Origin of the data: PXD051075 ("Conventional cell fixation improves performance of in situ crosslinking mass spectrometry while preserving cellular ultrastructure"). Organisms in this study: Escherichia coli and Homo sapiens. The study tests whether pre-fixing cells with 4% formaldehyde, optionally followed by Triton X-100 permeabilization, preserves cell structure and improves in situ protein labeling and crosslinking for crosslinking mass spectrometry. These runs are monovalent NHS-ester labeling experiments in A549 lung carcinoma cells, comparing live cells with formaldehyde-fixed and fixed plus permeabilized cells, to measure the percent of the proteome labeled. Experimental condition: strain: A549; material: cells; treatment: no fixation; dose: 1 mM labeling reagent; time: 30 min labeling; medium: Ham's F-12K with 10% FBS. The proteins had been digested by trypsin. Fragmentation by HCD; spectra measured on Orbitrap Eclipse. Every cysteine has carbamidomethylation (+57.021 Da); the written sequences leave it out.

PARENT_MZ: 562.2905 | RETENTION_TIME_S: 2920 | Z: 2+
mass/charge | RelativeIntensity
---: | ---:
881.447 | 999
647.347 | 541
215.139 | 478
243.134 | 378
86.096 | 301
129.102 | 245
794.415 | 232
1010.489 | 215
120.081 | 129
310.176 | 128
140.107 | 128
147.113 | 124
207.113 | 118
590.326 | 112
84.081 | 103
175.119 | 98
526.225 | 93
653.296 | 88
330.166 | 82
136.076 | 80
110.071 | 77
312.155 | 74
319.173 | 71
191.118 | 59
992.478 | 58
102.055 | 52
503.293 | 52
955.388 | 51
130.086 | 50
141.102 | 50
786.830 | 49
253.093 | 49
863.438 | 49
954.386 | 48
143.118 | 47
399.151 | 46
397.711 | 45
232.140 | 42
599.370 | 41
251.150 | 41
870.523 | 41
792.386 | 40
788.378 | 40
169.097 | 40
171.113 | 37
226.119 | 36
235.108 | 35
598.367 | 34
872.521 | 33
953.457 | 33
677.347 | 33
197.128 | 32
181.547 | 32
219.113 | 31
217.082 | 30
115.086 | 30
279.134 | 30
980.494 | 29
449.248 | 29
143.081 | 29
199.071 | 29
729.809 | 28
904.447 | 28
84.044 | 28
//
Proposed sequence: IESFGSK(prop)SGR (probable)
Matched intensity: 66% | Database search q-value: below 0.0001
Interpreted peaks: {"881.447": "y(8)", "647.347": "y(6)", "215.139": "a(2)", "243.134": "b(2)", "86.096": "immonium L/I", "794.415": "y(7)", "1010.489": "y(9)", "120.081": "immonium F", "207.113": "int(SF-CO)", "590.326": "y(5)", "175.119": "y(1)", "330.166": "b(3)", "312.155": "b(3)-H2O", "319.173": "y(3)", "992.478": "y(9)-H2O", "102.055": "immonium E", "503.293": "y(4)", "863.438": "y(8)-H2O", "397.711": "y(7) 2+", "232.140": "y(2)", "788.378": "b(7)-NH3", "235.108": "int(SF)", "217.082": "int(ES)", "199.071": "int(ES-H2O)", "84.044": "immonium E-H2O"}